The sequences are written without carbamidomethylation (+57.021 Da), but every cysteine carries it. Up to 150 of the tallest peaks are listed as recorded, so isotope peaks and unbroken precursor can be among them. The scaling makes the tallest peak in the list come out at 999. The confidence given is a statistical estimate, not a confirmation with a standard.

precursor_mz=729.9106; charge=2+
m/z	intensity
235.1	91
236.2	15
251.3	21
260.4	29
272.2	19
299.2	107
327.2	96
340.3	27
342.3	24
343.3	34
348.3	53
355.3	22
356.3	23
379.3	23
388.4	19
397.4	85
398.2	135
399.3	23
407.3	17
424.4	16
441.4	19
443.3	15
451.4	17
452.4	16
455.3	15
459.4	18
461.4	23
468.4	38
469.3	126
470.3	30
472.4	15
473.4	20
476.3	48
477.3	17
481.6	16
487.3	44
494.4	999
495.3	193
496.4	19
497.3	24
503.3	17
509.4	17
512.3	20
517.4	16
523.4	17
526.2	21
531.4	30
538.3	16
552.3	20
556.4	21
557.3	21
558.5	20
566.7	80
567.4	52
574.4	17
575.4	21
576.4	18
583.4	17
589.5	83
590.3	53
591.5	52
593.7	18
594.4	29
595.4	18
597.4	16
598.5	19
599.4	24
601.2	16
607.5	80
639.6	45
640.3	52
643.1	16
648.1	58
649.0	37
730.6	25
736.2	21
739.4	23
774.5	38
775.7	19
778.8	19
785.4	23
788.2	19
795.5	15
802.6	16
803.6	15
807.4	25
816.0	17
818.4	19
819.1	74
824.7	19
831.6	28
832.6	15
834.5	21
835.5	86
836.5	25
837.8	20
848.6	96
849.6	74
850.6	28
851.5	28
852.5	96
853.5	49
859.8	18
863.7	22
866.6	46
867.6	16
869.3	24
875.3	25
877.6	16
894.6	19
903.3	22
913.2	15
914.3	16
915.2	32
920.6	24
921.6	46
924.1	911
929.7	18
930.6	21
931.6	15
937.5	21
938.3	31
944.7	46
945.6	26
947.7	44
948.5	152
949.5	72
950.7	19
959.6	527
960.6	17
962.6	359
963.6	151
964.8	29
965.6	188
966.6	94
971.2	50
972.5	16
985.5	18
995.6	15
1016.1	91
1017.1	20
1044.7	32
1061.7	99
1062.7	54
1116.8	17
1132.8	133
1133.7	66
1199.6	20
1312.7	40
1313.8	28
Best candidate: YYAVNQIIPHLK (99%)
Error: +2.4 ppm
Share of listed intensity explained: 46%
Backbone bonds with an ion: 9 of 11
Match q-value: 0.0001
Protein: Protein translocase subunit SecA (secA, Q6MR29)
Position in protein: 236-247
Species: Bdellovibrio bacteriovorus
Order not fixed by the main ion series: L11-K12
Peaks accounted for:
mz,ion
494.4,y4+
962.6,y8+
495.3,y4+ M+1
965.6,b8+
948.5,b8-NH3+
963.6,y8+ M+1
398.2,b3+
1132.8,y10+
469.3,a4+
299.2,a2+
1061.7,y9+
327.2,b2+
852.5,b7+
848.6,y7+
966.6,b8+ M+1
835.5,b7-NH3+
397.4,y3+
589.5,y5-H2O+
607.5,y5+
949.5,b8-NH3+ M+1
1133.7,y10+ M+1
853.5,b7+ M+1
476.3,y4-H2O+
947.7,b8-H2O+
531.4,y9++
260.4,y2+
831.6,y7-NH3+
836.5,b7-NH3+ M+1
497.3,b4+
399.3,b3+ M+1
379.3,y3-H2O+
739.4,b6+
834.5,b7-H2O+
477.3,y4-H2O+ M+1
832.6,y7-NH3+ M+1

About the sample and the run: Conditions of this sample: organism: Bdellovibrio bacteriovorus; material: cells; extract: sucrose gradient top fraction (soluble cytosolic proteins); method: LTQ Orbitrap Velos, CID, 120 min stepped gradient. Proteolysis: trypsin. The technique used to fragment the peptides was CID. Fragment m/z values are accurate only to about 0.5.